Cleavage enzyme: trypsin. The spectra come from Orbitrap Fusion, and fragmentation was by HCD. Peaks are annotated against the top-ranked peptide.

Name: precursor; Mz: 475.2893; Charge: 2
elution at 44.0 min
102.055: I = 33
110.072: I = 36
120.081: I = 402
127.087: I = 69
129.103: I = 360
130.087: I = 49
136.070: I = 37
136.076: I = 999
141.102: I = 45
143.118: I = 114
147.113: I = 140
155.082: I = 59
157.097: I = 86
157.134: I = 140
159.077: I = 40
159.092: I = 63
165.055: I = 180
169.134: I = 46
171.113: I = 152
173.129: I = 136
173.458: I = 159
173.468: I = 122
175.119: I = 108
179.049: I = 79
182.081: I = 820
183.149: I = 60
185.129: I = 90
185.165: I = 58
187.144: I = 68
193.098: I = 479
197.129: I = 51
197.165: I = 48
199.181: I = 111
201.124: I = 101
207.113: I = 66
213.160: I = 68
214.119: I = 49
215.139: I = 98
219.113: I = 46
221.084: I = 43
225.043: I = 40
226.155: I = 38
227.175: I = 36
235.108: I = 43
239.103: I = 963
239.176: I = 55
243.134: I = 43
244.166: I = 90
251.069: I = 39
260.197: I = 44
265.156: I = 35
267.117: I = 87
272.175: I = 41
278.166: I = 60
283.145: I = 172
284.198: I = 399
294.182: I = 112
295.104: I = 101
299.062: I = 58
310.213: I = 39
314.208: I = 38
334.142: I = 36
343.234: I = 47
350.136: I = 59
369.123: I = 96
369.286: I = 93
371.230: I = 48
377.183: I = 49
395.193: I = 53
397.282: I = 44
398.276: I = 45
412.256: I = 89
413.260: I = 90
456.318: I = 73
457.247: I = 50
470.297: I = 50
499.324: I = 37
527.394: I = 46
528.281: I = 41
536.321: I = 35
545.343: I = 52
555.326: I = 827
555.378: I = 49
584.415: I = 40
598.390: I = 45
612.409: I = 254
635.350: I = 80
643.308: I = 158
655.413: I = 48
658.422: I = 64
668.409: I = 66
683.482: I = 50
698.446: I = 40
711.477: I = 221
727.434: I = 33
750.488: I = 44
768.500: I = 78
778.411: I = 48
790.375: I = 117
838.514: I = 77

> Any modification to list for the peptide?
No, there is none to report.

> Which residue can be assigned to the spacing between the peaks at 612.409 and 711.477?
The residue mass of valine (V) is 99.068, which matches the gap of 99.068.

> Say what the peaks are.
y1 +Y: 182.081
y2 +G: 239.103
y4 +GV: 395.193
b3 +KLT: 343.234
b4 +L: 456.318
b6 +VG: 612.409
b7 +V: 711.477
b8 +G: 768.500
y4-H2O: 377.183
b8-H2O: 750.488
a6: 584.415
a7: 683.482
int(GVG): 214.119
int(TLV): 314.208
int(TLVG): 371.230
Imm-Y: 136.076

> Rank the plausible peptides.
{"KLTLVGVGY": "near certain"}

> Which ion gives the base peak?
m/z 136.076 = Imm-Y; the immonium ion of tyrosine.

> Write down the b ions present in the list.
b3, b4, b6, b7 and b8.